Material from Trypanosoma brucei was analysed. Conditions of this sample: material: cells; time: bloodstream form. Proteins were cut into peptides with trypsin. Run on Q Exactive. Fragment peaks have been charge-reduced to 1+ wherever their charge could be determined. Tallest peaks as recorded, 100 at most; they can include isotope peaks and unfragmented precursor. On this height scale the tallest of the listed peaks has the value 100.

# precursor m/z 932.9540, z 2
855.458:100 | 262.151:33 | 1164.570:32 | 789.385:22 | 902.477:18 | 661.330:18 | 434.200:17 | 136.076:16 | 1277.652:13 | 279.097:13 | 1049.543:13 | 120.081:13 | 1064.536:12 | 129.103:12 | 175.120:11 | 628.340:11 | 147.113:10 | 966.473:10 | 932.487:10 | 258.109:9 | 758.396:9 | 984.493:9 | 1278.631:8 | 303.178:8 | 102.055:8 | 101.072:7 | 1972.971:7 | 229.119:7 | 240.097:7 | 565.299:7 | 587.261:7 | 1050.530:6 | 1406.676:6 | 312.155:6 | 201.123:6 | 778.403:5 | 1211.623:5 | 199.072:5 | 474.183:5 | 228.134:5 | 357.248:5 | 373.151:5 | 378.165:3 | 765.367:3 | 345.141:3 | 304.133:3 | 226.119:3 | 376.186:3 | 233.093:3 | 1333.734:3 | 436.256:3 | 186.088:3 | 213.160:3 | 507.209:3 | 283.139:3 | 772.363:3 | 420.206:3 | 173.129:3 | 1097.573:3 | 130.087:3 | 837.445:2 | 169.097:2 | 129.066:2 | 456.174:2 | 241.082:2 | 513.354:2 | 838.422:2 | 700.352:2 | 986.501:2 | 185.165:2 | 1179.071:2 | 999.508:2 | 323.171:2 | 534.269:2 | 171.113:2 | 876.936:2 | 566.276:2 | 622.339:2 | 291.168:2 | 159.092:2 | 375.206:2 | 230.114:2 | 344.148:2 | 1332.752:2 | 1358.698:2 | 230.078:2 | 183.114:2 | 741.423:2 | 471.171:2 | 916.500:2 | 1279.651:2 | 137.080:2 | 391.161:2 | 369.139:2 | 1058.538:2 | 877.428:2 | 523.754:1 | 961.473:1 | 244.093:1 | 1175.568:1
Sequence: YDVEFNLEPPQIESGK
Conf.: confident, 99%
Elemental formula: C84H125N19O29
Calculated monoisotopic mass: 1863.8891 Da
Mass error: +2.4 ppm
Intensity explained: 39%
Cleavages seen: 11 of 15
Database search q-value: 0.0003
Observed mass: 1863.893 Da
Residues the ladder does not order: Y1-D2, P10-I12, S14-G15
Annotated peaks: 101.07: imm Q | 102.06: imm E | 120.08: imm F | 129.10: y1-H2O | 130.09: y1-NH3 | 136.08: imm Y | 137.08: imm Y M+1 | 147.11: y1 | 279.10: b2 | 291.17: y3 | 323.17: int PPQ | 344.15: int DVE | 373.15: int EFN-H2O | 376.19: int VEF | 378.17: b3 | 391.16: int EFN | 420.21: y4 | 436.26: int PPQI | 507.21: b4 | 565.30: int PPQIE | 758.40: y7 | 837.45: y8-H2O | 838.42: y8-NH3 | 855.46: y8 | 966.47: y9-H2O | 984.49: y9 | 1097.57: y10 | 1211.62: y11 | 1358.70: y12